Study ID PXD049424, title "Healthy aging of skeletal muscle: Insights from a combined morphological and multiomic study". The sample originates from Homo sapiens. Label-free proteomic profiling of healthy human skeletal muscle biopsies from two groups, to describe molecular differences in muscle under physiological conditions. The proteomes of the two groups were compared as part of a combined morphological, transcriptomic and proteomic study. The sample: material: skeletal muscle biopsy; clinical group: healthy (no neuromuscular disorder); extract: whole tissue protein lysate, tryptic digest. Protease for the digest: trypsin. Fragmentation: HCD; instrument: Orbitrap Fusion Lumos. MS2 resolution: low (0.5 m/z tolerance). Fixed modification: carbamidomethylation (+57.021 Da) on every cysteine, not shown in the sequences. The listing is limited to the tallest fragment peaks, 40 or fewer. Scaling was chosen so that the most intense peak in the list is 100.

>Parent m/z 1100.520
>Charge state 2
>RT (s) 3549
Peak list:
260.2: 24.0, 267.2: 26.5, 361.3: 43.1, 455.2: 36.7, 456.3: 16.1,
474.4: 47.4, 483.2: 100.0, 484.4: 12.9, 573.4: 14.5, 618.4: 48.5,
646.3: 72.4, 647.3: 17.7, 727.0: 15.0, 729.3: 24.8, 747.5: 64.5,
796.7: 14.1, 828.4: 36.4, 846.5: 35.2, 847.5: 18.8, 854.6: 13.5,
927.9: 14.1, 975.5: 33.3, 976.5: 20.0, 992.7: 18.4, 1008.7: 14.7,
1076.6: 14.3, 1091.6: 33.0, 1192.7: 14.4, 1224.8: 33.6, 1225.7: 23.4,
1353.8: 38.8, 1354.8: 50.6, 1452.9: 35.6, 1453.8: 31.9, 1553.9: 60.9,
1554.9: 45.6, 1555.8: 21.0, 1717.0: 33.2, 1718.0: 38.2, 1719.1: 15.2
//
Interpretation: TDEHYTVETDN[Deamidated]FSSVLTIK - long shot, 25%; else TDEHYTVETDNFSSVLTIK selected as M+1 - long shot, 10%; else something else - likely, 65%
The 1 Da shift has two readings: isotope or deamidation.
Annotated peaks, taking the likeliest candidate: 483.2 -> b(4) | 646.3 -> b(5) | 747.5 -> y(7) or b(6) | 1354.8 -> y(12) | 618.4 -> a(5) | 474.4 -> y(4) | 1554.9 -> y(14) | 361.3 -> y(3) | 1718.0 -> y(15) | 828.4 -> b(7)-H2O | 846.5 -> b(7) | 975.5 -> b(8) | 1091.6 -> prec-H2O^2 | 1453.8 -> y(13) | 729.3 -> b(6)-H2O | 260.2 -> y(2) | 1225.7 -> y(11) | 1555.8 -> y(14)+i | 976.5 -> b(8)+i | 847.5 -> b(7)+i | 992.7 -> y(17)^2 | 647.3 -> b(5)+i | 1719.1 -> y(15)+i | 573.4 -> y(5) | 1076.6 -> b(9) | 927.9 -> y(16)^2 | 484.4 -> b(4)+i